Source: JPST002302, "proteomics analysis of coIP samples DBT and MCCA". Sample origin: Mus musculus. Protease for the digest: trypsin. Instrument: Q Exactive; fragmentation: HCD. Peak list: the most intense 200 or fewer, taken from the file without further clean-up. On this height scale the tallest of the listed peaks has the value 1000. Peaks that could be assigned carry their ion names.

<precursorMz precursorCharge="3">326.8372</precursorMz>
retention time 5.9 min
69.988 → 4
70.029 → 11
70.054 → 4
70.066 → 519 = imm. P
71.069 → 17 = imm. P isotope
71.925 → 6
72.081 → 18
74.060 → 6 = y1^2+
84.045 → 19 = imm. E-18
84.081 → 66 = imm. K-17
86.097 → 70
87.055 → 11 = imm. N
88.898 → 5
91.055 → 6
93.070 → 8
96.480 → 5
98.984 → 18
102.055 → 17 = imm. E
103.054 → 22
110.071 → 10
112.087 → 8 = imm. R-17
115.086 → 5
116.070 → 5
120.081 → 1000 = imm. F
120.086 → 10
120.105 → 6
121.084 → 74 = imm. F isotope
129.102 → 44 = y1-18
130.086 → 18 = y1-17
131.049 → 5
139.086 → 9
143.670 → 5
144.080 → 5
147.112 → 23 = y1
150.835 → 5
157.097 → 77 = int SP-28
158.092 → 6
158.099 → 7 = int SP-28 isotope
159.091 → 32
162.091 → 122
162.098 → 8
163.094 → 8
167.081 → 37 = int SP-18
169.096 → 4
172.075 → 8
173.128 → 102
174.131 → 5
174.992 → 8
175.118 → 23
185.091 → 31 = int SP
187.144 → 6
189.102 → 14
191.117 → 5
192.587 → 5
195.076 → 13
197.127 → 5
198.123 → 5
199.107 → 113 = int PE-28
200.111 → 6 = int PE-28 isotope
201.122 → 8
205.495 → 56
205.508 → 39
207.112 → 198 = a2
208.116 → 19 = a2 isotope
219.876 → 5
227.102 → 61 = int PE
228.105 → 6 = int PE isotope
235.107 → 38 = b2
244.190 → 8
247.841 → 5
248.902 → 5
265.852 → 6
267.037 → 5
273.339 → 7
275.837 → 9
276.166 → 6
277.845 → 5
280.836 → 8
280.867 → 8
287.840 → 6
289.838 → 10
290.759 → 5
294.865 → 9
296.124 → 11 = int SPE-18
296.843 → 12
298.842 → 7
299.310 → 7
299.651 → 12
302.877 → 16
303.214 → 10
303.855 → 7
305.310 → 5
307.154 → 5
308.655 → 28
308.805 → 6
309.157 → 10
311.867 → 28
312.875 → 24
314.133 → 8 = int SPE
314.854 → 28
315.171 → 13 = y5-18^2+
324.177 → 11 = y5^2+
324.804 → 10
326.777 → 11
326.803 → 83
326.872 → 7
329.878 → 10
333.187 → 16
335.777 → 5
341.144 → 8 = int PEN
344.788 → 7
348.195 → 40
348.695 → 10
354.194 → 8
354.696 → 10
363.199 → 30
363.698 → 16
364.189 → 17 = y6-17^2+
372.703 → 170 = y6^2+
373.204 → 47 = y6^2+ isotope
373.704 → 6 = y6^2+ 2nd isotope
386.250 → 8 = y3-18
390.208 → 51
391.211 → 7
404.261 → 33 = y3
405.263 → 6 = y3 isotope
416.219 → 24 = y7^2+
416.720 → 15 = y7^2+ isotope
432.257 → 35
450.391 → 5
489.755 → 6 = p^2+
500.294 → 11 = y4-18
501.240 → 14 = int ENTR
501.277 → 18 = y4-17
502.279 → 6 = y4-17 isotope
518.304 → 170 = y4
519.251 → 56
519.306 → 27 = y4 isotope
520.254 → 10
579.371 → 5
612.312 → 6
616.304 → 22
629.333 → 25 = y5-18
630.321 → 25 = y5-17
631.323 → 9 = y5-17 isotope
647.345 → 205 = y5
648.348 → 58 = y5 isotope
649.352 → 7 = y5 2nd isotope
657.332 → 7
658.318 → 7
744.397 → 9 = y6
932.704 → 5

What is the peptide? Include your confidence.
1) FSPENTRK 0.99